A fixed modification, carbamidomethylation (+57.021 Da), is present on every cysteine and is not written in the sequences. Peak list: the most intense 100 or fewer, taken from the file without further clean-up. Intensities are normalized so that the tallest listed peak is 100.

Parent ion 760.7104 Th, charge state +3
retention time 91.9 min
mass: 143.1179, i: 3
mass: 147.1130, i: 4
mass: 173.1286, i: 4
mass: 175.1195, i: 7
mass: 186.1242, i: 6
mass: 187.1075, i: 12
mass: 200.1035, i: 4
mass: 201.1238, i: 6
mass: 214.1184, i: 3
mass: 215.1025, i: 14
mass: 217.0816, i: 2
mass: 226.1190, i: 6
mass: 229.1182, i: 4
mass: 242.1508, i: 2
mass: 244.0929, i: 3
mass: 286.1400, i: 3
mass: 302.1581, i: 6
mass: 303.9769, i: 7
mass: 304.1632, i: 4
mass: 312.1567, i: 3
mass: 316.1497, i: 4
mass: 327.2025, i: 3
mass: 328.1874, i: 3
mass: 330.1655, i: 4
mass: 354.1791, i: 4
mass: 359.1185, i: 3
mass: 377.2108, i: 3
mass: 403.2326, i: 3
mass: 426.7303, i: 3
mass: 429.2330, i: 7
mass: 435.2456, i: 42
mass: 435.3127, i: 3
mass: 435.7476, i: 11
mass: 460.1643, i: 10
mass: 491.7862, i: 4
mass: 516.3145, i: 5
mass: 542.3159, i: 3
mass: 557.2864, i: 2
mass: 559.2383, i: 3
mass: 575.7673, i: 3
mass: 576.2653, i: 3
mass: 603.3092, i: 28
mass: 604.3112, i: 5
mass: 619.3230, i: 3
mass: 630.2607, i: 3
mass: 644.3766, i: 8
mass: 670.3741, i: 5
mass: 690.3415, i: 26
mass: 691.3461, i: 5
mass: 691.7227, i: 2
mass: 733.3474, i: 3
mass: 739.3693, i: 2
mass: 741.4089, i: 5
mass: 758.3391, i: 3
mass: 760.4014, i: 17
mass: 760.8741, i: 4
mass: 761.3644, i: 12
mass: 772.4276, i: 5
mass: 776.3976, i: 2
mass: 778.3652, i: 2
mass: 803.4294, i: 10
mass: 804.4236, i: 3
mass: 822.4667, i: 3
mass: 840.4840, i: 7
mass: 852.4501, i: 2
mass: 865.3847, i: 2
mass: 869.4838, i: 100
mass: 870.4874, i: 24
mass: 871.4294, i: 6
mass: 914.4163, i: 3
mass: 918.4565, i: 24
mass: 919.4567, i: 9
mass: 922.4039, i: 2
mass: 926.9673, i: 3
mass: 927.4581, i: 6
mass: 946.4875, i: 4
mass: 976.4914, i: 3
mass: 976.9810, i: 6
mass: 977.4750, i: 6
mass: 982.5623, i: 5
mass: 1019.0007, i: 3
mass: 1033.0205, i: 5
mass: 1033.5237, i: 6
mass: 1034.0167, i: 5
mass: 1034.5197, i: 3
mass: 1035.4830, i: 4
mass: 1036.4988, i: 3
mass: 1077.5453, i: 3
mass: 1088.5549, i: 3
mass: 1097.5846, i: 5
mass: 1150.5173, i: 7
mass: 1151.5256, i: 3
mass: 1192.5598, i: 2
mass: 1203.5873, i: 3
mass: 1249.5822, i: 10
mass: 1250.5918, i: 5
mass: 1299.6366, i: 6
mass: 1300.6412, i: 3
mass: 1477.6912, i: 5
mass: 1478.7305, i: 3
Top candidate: DVLPDHVGIMDGIDLSPETTR, probability 99%
Mass error: -0.4 ppm
Intensity explained: 32%
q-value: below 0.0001
Taxon: Bos taurus
Neutral mass: 2279.109 Da
Residues the ladder does not order: D1-V2, P4-V7, G8-I9, P17-E18
Annotation: 175.1195 -> y1 | 187.1075 -> a2 | 215.1025 -> b2 | 286.1400 -> int(DGI) | 302.1581 -> y5²⁺ | 316.1497 -> int(DLS) | 328.1874 -> b3 | 330.1655 -> b6-H2O²⁺ | 377.2108 -> y3 | 429.2330 -> int(IDLS) | 603.3092 -> y5 | 604.3112 -> y5 13C | 619.3230 -> int(PDHVGI) | 690.3415 -> y6 | 691.3461 -> y6 13C | 776.3976 -> b7 | 803.4294 -> y7 | 918.4565 -> y8 | 919.4567 -> y8 13C | 946.4875 -> b9 | 976.9810 -> y18²⁺ | 977.4750 -> y18²⁺ 13C | 1077.5453 -> b10 | 1088.5549 -> y10 | 1192.5598 -> b11 | 1203.5873 -> y11 | 1249.5822 -> b12 | 1250.5918 -> b12 13C | 1477.6912 -> b14

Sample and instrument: Organism of origin: Bos taurus. Sample conditions: material: testes parenchyma. The protein sample was treated with trypsin for digestion. Recorded with HCD fragmentation (instrument: Q Exactive).